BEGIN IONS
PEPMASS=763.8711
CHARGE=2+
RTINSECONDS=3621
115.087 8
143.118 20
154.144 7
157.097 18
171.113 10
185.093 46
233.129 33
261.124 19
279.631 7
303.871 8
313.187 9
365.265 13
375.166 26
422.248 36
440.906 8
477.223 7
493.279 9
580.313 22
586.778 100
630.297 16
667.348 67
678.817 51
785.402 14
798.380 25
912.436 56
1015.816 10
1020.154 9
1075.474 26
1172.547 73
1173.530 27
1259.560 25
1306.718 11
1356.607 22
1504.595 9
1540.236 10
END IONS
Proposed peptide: GLPSPYNMSSAPGSR(+6) (0.99)
Modifications: a heavy SILAC label on R15; Formula: C58[13C]6H101N19O22S; Monoisotopic mass: 1525.7291 Da; Matched intensity: 82%; Species: Homo sapiens; Measured neutral mass: 1525.728 Da
Peaks accounted for:
a2 143.118
int(PS-CO) 157.097
b2 171.113
int(PS) 185.093
int(PY-CO) 233.129
int(PY) 261.124
int(PYN) 375.166
y4 422.248
y5 493.279
y6 580.313
y11 2+ 586.778
y12 2+ 630.297
y7 667.348
y13 2+ 678.817
y8 798.380
y9 912.436
y10 1075.474
y11 1172.547
b13 1259.560
y13 1356.607

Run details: The sample was taken from Homo sapiens. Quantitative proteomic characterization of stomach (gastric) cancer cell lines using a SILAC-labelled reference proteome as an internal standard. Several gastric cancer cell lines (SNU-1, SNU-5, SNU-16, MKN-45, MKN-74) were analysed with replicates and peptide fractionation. Sample conditions: strain: SNU-1; material: cells; health: stomach cancer; fraction: fraction 7. Proteins were subjected to digestion with trypsin. The spectra come from Q Exactive, and fragmentation was by HCD.